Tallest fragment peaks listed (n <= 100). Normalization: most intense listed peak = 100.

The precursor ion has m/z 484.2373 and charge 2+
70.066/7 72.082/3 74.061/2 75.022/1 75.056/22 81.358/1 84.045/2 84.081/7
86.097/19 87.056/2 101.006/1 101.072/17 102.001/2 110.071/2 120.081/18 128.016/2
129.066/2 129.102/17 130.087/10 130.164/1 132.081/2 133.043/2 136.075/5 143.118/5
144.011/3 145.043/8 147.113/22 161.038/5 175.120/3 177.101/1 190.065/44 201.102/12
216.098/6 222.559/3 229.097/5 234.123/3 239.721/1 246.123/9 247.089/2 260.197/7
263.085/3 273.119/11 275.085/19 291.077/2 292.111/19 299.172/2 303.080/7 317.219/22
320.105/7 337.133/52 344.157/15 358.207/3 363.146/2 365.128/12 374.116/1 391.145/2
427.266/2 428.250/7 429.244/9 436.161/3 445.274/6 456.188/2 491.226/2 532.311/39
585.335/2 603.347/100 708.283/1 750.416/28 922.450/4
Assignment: (cam)-C(cam)FASQGIK
Probability: 75%
Measured neutral mass: 966.460 Da
Assigned peaks: y(1) (147.113), y(2) (260.197), y(3) (317.219), y(4) (445.274), y(5) (532.311), y(6) (603.347), y(7) (750.416), b(2) (365.128), b(3) (436.161), b(6) (708.283), y(1)-H2O (129.102), y(1)-NH3 (130.087), y(4)-H2O (427.266), y(4)-NH3 (428.250), y(6)-H2O (585.335), a(1) (190.065), a(2) (337.133), internal SQ (216.098), internal SQG (273.119), internal QGI (299.172), internal ASQG (344.157), Imm-Q-NH3 (84.045), Imm-K-NH3 (84.081), Imm-L/I (86.097), Imm-Q (101.072), Imm-F (120.081), Imm-C(cam) (133.043)

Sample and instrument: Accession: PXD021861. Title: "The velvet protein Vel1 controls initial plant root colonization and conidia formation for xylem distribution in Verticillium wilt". Sample from Verticillium dahliae JR2. Sample conditions: strain: JR2; material: mycelium; medium: potato dextrose medium; time: 72 h growth; extract: GFP-Trap affinity pull-down. The proteins had been digested by trypsin. Mass spectrometer: Q Exactive HF. Fragment m/z values are singly charged equivalents where a charge could be assigned, and as recorded otherwise.